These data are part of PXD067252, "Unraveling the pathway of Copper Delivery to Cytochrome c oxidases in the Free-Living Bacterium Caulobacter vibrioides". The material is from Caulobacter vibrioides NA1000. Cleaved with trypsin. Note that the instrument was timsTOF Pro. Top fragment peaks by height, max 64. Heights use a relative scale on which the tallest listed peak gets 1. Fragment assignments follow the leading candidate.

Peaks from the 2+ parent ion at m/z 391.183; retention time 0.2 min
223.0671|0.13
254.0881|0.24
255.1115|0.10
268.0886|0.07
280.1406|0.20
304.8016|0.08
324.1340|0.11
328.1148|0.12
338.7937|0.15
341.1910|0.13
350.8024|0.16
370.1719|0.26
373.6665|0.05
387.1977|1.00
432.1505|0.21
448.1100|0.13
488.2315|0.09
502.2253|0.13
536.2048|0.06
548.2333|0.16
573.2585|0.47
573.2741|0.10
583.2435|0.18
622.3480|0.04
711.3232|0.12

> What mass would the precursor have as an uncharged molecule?
780.351 Da, obtained as 2 × (m/z − 1.00728).

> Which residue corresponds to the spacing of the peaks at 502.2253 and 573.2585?
Difference 71.0332, in line with alanine (A) (residue mass 71.0371).

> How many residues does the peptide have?
Number of residues: 7.

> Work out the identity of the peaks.
y3: 387.1977
y4: 502.2253
y5: 573.2585
b3: 280.1406
y3-NH3: 370.1719
internal DPD: 328.1148

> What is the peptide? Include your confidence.
AHADPDR
ID confidence: strong, 95%

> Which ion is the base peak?
That peak, m/z 387.1977, is y3: the last 3 residues (PDR), charge 1+.

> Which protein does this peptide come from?
Large ribosomal subunit assembly factor BipA (bipA, A0A0H3C6J8), residues 135 to 141.

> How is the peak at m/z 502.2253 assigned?
Identity of m/z 502.2253: y4 - the last 4 residues (DPDR), charge 1+.